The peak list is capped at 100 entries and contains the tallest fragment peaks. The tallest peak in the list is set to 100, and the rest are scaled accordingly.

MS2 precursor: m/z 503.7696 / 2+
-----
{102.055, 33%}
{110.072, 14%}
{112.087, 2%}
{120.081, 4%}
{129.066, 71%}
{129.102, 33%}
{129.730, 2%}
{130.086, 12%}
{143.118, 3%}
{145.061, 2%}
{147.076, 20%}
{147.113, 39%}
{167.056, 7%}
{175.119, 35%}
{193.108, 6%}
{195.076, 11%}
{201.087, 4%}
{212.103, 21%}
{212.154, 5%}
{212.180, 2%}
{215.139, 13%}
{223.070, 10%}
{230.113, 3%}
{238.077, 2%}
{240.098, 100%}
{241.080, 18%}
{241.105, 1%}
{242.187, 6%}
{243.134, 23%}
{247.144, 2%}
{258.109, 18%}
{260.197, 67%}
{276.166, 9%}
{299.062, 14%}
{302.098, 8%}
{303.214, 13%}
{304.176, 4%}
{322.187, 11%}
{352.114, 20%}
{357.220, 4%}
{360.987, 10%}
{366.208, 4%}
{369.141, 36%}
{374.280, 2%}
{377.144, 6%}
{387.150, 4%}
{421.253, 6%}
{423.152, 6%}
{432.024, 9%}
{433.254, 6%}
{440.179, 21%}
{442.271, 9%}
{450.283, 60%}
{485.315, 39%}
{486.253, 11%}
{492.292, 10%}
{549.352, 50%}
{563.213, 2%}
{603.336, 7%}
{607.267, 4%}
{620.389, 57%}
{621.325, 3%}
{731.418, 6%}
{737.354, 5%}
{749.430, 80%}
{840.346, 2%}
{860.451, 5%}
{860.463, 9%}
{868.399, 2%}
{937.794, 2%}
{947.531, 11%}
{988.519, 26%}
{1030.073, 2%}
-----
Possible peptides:
  EQEAVFRK, 0.99
Formula: C44H71N13O14; Error: +0.3 ppm; Intensity explained: 52%; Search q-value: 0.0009; Source protein: Uncharacterized zinc protease YmfH (ymfH, O31766); Organism: Bacillus subtilis; Measured neutral mass: 1005.525 Da
Ion assignments:
- b2-H2O, 240.098
- y6, 749.430
- y3, 450.283
- y5, 620.389
- y4, 549.352
- y1, 147.113
- b3-H2O, 369.141
- y1-H2O, 129.102
- a1, 102.055
- b4-H2O, 440.179
- b2, 258.109
- b2-NH3, 241.080
- y2, 303.214
- y1-NH3, 130.086
- y7-NH3, 860.463
- y6-H2O, 731.418
- y3-NH3, 433.254
- int(EA), 201.087
- b3, 387.150
- int(FR), 304.176
- imm. F, 120.081
- a2, 230.113
- int(VF), 247.144
- imm. R-NH3, 112.087

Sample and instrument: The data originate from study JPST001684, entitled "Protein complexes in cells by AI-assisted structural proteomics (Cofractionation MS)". Sampled organism(s): Bacillus subtilis subsp. subtilis str. 168. Sample conditions: strain: 168. Protease: trypsin. Recorded on Q Exactive.